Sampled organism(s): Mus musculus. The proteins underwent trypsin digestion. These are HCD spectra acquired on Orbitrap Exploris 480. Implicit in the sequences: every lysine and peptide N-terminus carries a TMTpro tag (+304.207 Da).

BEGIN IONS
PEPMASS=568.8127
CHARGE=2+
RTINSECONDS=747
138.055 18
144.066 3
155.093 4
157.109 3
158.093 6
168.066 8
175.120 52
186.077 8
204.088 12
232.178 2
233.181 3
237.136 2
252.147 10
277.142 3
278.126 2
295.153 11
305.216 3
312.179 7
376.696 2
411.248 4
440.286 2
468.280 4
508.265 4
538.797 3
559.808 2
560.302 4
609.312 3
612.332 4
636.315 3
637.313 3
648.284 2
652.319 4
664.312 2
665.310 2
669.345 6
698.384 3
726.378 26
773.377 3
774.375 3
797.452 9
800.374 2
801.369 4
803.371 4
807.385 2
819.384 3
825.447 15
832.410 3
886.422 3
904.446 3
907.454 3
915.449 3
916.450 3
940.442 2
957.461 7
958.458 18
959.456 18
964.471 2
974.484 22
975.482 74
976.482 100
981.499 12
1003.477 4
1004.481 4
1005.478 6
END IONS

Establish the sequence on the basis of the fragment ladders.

With m/z 568.8127 and charge 2+, the precursor has a neutral mass of 1135.611 Da.

y series, read from the C-terminus, starting from water plus a proton (19.018):
y1 175.120: +156.102 = R
y2 312.179: +137.059 = H
y3 411.248: +99.069 = V
y? 669.345: +258.097 = maybe E + E
From the last y ion to the whole peptide (MH+): 467.27 = Y with the terminal +304.21

Beginning at a proton (1.007), read the b ions from the N-terminus:
b1 468.280: +467.273 = Y with the terminal +304.21
b3 612.332: +144.052 = a mass that would fit G + S
b4 726.378: +114.046 = N
b5 825.447: +99.069 = V
Gap from the last b ion to MH+ - H2O: 293.16 = a mass that would fit H + R

These steps get as far as Y[144.052]NVHR, leaving the gaps open.

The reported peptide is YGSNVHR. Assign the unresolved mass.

GS accounts for the 144.052 gap (calc. 144.053).
Total: 1135.606 Da calculated, 1135.611 Da from the precursor.

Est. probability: 99%
Fragment annotation:
y1-H2O 157.109
y1-NH3 158.093
y1 175.120
y2-NH3 295.153
cleaved tag 305.216
y2 312.179
y3 411.248
a1 440.286
b1 468.280
y4-NH3 508.265
precursor-H2O^2 559.808
precursor-NH3^2 560.302
b3 612.332
y6-NH3 652.319
y6 669.345
a4 698.384
b4 726.378
a5 797.452
b5 825.447